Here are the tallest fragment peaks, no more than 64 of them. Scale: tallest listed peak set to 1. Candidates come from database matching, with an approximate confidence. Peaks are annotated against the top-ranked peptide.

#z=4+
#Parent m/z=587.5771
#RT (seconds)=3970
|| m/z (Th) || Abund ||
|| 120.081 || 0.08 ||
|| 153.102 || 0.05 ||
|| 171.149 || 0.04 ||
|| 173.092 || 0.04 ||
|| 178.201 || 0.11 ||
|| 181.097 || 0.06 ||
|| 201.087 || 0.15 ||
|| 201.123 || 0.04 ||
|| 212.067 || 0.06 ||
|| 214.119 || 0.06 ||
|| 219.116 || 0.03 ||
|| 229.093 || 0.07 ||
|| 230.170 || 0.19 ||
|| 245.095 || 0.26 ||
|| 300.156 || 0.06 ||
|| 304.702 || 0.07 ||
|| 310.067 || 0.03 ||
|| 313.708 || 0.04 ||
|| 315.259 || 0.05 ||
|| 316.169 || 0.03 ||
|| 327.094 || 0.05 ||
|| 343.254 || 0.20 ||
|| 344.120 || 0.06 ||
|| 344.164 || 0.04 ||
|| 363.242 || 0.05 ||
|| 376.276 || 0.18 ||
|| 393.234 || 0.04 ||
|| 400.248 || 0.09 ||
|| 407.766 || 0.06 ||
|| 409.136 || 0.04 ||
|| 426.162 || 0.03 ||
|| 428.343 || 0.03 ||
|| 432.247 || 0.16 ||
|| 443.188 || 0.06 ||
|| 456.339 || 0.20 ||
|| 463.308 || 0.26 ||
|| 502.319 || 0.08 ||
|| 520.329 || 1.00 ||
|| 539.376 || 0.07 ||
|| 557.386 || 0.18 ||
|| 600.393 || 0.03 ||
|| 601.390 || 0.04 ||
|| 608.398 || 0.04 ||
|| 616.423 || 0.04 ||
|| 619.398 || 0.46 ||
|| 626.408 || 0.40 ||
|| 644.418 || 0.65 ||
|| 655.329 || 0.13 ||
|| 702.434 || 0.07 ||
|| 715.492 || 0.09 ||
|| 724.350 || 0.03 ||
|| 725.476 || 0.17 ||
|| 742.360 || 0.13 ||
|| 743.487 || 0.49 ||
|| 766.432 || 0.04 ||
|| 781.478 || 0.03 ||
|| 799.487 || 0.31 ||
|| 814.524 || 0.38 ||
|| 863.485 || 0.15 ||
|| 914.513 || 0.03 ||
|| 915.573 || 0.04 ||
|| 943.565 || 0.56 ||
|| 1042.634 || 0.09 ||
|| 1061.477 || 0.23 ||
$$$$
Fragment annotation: 376.28 (y1 +K[TMT6plex]), 463.31 (y2 +S), 520.33 (y3 +G), 619.40 (y4 +V), 766.43 (y5 +M[Oxidation]), 863.49 (y6 +P), 432.25 (y6(2+)), 343.25 (b1 +[TMT6plex]-L), 456.34 (b2 +I), 557.39 (b3 +T), 644.42 (b4 +S), 743.49 (b5 +V), 814.52 (b6 +A), 943.57 (b7 +E), 1042.63 (b8 +V), 502.32 (y3-18), 601.39 (y4-18), 702.43 (y5-64), 799.49 (y6-64), 400.25 (y6-64(2+)), 914.51 (y7-64), 539.38 (b3-18), 626.41 (b4-18), 725.48 (b5-18), 315.26 (a1), 428.34 (a2), 616.42 (a4), 715.49 (a5), 915.57 (a7), 173.09 (int. AE-28), 201.09 (int. AE), 214.12 (int. VN), 229.09 (int. NN), 245.10 (int. PM[Oxidation]), 300.16 (int. VAE), 344.12 (int. NND), 344.16 (int. PM[Oxidation]V), 443.19 (int. VNND), 230.17 (whole tag)
First choice: [TMT6plex]-LITSVAEVVNNDPM[Oxidation]VGSK[TMT6plex]
Match confidence: secure
Mods: a TMT 6/10/11-plex tag on the N-terminus, oxidation on M14 and a TMT 6/10/11-plex tag on K18 | Elemental formula: C96[13C]8H177N23[15N]2O33S | Calculated monoisotopic mass: 2346.2870 Da | Matched intensity: 83% | From protein: Glycogen phosphorylase, liver form (Pygl, Q9ET01) | Measured neutral mass: 2346.279 Da

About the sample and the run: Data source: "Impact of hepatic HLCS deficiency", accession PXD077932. The biological material was derived from Mus musculus. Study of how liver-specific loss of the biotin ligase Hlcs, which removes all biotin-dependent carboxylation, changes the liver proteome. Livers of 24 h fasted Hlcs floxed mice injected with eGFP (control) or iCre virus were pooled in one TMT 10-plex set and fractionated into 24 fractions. Recorded for this sample: run type: fraction series; material: liver; genotype: Hlcs floxed; time: 24 h fasted; tmt mix: eGFP-injected control and iCre-injected Hlcs liver knockout; fraction: 8. The protein sample was treated with trypsin for digestion. The measurements used Orbitrap Fusion Lumos as the mass spectrometer and HCD for fragmentation.